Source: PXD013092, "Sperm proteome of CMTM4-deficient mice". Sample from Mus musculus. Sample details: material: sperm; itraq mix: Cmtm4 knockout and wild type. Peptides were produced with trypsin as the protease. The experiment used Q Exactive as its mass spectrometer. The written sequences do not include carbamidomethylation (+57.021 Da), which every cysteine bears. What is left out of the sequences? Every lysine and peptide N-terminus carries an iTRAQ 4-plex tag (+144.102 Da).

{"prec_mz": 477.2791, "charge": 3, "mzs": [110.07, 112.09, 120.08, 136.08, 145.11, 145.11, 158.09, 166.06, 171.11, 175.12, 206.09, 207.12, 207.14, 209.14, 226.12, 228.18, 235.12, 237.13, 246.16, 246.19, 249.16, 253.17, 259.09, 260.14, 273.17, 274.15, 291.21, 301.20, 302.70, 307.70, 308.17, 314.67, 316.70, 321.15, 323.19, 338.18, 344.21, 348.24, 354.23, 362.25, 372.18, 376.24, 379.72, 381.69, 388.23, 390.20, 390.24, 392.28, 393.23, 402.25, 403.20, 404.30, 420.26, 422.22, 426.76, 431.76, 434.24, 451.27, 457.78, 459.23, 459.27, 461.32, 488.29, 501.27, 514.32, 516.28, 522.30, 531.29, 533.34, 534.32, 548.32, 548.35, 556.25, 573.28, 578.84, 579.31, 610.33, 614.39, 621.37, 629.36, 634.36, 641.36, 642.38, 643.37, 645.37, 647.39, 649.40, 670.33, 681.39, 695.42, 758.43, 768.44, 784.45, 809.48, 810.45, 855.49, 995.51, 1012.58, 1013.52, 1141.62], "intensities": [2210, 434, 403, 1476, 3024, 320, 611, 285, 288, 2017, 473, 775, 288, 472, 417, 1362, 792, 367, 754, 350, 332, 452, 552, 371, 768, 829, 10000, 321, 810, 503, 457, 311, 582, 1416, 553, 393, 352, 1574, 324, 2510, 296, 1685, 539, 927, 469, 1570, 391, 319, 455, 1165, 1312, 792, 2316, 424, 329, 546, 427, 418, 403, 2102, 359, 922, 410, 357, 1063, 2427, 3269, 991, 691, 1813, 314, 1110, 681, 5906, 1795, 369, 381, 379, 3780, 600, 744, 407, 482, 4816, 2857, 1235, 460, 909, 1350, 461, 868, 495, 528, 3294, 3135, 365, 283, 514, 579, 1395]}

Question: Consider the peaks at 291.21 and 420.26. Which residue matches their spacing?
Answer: The gap amounts to 129.05; the matching residue is glutamate (E) at residue mass 129.04.

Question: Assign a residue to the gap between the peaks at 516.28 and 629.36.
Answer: The two peaks differ by 113.08; this matches leucine or isoleucine (L/I), residue mass 113.08.

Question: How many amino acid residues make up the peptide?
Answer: Its length is 9 residues.

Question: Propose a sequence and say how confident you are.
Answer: EELLRPQEK (confident, 99%)

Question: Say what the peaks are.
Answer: 291.21 [y1], 145.11 [tag ion], 645.37 [y4], 516.28 [b3], 420.26 [y2], 578.84 [y8^2], 403.20 [b2], 402.25 [y2-H2O], 514.32 [y7^2], 531.29 [y3-NH3], 274.15 [b1], 246.16 [a1], 629.36 [b4], 323.19 [y4^2], 784.45 [y5-NH3], 768.44 [b5-NH3], 393.23 [b5^2], 112.09 [imm. R-NH3], 488.29 [a3], 457.78 [y6^2], 548.32 [y3], 314.67 [y4-NH3^2]

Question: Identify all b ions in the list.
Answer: b1, b2, b3, b4 and b5.